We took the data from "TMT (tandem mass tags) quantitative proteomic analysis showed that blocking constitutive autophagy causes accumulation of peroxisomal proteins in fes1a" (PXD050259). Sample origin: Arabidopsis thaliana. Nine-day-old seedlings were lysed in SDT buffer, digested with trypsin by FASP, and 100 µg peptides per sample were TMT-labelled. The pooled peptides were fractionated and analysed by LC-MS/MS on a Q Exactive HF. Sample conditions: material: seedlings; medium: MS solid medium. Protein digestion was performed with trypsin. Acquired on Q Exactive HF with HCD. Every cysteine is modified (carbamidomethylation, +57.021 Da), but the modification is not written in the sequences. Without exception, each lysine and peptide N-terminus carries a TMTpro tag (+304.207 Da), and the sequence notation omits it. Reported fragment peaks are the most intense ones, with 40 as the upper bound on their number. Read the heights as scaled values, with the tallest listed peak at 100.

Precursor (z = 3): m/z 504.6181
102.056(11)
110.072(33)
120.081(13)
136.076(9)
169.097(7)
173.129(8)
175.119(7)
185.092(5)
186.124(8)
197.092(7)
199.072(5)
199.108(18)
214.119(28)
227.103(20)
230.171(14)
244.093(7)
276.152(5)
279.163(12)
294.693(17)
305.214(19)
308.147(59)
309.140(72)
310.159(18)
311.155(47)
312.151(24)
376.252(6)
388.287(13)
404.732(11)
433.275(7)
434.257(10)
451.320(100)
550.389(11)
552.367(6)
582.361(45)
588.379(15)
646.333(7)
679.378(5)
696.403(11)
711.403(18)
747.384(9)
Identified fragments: 451.32 = y1 +K, 588.38 = y2 +H, 294.69 = y2(2+), 646.33 = b3-CH4SO, 747.38 = b4-CH4SO, 102.06 = imm E, 110.07 = imm H, 305.21 = whole tag
Hits:
1. M[Oxidation]EETLHK: probable, 85%
2. another sequence or form: outside chance, 15%
Modified residues: oxidation on M1 | Precursor error: +0.9 ppm | Matched intensity: 28% | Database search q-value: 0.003 | Source protein: Chaperone protein ClpC1, chloroplastic (CLPC1, Q9FI56) | Location: 602-608 | Taxon: Arabidopsis thaliana